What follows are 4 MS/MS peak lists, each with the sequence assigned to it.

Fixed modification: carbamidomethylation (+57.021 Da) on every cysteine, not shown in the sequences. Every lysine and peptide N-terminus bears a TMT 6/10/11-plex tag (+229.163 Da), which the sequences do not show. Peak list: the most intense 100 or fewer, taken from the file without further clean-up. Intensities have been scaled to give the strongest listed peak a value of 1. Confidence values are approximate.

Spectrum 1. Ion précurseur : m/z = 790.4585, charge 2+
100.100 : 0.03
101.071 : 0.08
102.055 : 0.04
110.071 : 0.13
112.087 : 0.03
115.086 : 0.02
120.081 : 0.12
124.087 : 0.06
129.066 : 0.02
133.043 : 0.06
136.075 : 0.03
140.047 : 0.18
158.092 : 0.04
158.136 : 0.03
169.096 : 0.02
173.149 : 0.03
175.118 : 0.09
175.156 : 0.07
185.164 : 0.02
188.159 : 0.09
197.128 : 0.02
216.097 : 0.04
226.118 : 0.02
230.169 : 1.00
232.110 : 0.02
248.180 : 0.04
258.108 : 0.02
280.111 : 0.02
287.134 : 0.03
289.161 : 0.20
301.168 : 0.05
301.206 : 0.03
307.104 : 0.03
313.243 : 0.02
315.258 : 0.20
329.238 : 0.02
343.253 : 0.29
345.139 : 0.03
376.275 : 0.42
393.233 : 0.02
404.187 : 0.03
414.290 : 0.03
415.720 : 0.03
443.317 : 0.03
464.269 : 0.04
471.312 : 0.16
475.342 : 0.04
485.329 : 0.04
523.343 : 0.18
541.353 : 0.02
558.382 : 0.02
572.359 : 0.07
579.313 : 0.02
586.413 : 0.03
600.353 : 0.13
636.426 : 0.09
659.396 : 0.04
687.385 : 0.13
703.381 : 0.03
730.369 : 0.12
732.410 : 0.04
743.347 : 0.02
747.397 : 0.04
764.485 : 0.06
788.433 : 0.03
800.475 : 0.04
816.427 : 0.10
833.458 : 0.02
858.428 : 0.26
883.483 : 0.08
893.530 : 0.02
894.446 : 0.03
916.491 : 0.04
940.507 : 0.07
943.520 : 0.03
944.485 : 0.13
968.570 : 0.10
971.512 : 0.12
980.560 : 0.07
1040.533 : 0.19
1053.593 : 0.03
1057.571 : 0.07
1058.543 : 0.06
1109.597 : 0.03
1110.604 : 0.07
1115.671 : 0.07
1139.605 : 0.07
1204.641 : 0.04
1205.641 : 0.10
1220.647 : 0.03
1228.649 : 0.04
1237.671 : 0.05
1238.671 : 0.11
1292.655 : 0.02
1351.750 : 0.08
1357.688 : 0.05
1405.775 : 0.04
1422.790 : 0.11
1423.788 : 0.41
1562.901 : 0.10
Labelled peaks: 376.275: y(1) | 523.343: y(2) | 636.426: y(3) | 764.485: y(4) | 893.530: y(5) | 980.560: y(6) | 1109.597: y(7) | 343.253: b(1) | 471.312: b(2) | 600.353: b(3) | 687.385: b(4) | 816.427: b(5) | 944.485: b(6) | 1057.571: b(7) | 1204.641: b(8) | 315.258: a(1) | 443.317: a(2) | 572.359: a(3) | 788.433: a(5) | 916.491: a(6) | 345.139: internal QES | 101.071: imm(Q) | 102.055: imm(E) | 120.081: imm(F) | 230.169: intact tag
Rank 1: LQESEQLFK
Posterior probability: 99%

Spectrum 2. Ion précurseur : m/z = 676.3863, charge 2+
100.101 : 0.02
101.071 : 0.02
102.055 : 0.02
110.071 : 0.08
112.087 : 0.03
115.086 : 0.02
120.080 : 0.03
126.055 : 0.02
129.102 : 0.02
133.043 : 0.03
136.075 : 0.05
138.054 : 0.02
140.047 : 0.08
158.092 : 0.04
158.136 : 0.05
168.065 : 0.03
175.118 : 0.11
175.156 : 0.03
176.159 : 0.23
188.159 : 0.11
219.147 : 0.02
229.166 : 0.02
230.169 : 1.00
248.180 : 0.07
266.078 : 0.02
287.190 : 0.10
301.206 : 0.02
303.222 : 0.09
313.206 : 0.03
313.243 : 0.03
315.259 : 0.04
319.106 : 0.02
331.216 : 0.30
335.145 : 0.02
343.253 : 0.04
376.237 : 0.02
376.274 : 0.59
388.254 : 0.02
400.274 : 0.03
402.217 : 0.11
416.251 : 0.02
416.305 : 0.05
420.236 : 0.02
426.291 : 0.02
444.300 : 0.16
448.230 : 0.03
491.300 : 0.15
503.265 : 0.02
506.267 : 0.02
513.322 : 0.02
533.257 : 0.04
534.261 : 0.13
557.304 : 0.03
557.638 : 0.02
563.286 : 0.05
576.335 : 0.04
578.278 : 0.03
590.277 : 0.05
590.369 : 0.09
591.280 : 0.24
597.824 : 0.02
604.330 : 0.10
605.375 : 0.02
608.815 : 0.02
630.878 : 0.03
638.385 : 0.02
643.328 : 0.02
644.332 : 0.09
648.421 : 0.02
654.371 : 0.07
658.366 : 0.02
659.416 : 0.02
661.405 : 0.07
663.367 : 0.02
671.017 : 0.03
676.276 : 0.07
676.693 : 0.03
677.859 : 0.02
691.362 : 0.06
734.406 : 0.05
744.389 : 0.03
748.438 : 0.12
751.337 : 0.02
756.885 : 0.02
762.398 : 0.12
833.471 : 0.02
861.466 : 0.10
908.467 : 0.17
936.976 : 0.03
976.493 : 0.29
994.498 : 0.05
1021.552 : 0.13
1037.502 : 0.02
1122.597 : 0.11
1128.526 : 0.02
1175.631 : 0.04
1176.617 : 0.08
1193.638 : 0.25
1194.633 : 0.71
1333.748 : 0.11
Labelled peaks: 376.274: y(1) | 491.300: y(2) | 590.369: y(3) | 661.405: y(4) | 748.438: y(5) | 908.467: y(6) | 1021.552: y(7) | 331.216: b(1) | 444.300: b(2) | 604.330: b(3) | 691.362: b(4) | 762.398: b(5) | 861.466: b(6) | 976.493: b(7) | 426.291: b(2)-H2O | 744.389: b(5)-H2O | 303.222: a(1) | 416.305: a(2) | 576.335: a(3) | 663.367: a(4) | 734.406: a(5) | 833.471: a(6) | 319.106: internal CSA | 133.043: imm(C(cam)) | 230.169: intact tag
Rank 1: TICSAVDK
Posterior probability: 99%

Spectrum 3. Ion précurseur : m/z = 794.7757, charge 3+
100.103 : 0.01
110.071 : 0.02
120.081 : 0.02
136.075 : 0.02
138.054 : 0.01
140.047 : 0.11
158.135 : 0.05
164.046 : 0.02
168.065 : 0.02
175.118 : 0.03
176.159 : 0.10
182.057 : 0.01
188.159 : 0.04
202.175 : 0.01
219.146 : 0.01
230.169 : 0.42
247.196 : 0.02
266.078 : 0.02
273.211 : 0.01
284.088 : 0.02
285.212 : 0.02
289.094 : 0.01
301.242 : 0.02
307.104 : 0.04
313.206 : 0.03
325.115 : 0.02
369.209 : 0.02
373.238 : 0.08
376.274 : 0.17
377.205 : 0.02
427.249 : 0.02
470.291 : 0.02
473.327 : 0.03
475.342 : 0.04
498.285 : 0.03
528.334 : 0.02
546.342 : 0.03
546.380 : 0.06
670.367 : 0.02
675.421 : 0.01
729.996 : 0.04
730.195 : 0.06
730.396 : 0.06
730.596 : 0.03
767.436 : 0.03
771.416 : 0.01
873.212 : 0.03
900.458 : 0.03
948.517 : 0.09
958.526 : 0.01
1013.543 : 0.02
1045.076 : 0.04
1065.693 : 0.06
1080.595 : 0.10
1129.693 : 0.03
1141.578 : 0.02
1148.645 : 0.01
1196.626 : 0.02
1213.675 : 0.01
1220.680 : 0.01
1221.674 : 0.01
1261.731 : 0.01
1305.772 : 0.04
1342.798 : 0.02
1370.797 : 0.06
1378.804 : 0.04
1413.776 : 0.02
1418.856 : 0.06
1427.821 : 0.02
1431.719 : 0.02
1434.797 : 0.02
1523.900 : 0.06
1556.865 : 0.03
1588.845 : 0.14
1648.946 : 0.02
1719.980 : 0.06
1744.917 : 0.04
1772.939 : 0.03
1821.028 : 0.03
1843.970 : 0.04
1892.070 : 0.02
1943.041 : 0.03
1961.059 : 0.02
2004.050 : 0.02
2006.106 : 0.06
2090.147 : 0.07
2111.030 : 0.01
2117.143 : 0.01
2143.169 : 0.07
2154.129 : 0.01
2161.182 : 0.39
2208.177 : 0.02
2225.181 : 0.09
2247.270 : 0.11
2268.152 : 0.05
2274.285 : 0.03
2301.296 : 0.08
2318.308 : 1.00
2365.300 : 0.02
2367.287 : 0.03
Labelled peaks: 376.274: y(1) | 475.342: y(2) | 546.380: y(3) | 675.421: y(4) | 948.517: y(7) | 1305.772: y(8) | 1418.856: y(9) | 1648.946: y(11) | 1719.980: y(12) | 1821.028: y(13) | 1892.070: y(14) | 2006.106: y(15) | 377.205: b(1) | 1434.797: b(9) | 427.249: b(2)-CH4SO | 498.285: b(3)-CH4SO | 670.367: b(5)-CH4SO | 771.416: b(6)-CH4SO | 900.458: b(7)-CH4SO | 1013.543: b(8)-CH4SO | 1370.797: b(9)-CH4SO | 1427.821: b(10)-CH4SO | 1556.865: b(11)-CH4SO | 1772.939: b(13)-CH4SO | 1843.970: b(14)-CH4SO | 1943.041: b(15)-CH4SO | 230.169: intact tag
Rank 1: M(+15.99)NATATELKGESEAVK
Posterior probability: 90%

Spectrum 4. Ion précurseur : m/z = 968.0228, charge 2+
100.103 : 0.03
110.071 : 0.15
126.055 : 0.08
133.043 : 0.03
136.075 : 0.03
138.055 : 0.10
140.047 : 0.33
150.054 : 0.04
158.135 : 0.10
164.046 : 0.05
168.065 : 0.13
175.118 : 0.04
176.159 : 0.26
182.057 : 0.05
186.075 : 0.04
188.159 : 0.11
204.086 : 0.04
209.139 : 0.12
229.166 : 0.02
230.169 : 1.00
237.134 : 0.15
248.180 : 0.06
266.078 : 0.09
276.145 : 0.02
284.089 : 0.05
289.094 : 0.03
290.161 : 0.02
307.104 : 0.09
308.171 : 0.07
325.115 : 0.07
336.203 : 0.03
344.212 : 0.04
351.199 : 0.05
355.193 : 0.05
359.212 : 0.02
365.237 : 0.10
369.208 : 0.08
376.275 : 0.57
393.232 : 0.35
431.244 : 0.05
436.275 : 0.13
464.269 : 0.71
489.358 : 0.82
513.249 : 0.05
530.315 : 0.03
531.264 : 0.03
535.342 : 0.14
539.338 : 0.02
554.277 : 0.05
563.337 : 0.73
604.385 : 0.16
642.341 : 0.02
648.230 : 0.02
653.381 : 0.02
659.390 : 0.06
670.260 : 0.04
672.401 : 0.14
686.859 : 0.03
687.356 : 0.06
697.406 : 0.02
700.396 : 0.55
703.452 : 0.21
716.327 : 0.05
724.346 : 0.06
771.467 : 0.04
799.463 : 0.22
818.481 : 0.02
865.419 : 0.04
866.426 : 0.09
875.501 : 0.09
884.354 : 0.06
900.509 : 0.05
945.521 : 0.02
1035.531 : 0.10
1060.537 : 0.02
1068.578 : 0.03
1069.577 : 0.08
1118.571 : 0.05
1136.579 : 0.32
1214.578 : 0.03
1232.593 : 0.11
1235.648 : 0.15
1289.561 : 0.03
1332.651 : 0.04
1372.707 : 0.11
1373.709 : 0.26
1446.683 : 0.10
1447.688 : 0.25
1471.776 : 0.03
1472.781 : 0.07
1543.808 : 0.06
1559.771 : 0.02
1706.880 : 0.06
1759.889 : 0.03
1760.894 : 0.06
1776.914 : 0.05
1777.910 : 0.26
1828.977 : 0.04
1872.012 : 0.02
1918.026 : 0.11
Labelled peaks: 376.275: y(1) | 489.358: y(2) | 604.385: y(3) | 703.452: y(4) | 818.481: y(5) | 875.501: y(6) | 1035.531: y(7) | 1136.579: y(8) | 1235.648: y(9) | 1372.707: y(10) | 686.859: y(10)++ | 1471.776: y(11) | 393.232: b(1) | 464.269: b(2) | 563.337: b(3) | 700.396: b(4) | 799.463: b(5) | 900.509: b(6) | 1060.537: b(7) | 1232.593: b(9) | 1446.683: b(11) | 1559.771: b(12) | 1118.571: y(8)-H2O | 1214.578: b(9)-H2O | 365.237: a(1) | 436.275: a(2) | 535.342: a(3) | 672.401: a(4) | 771.467: a(5) | 209.139: internal VH-CO | 237.134: internal VH | 308.171: internal AVH | 336.203: internal VHV | 110.071: imm(H) | 133.043: imm(C(cam)) | 136.075: imm(Y) | 230.169: intact tag
Rank 1: YAVHVTCGDVDIK
Posterior probability: 99%

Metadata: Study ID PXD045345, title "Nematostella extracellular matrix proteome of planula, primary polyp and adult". Species of origin: Nematostella vectensis. Recorded for this sample: material: decellularized mesoglea (extracellular matrix). enzyme=trypsin. The peptides were measured on Q Exactive.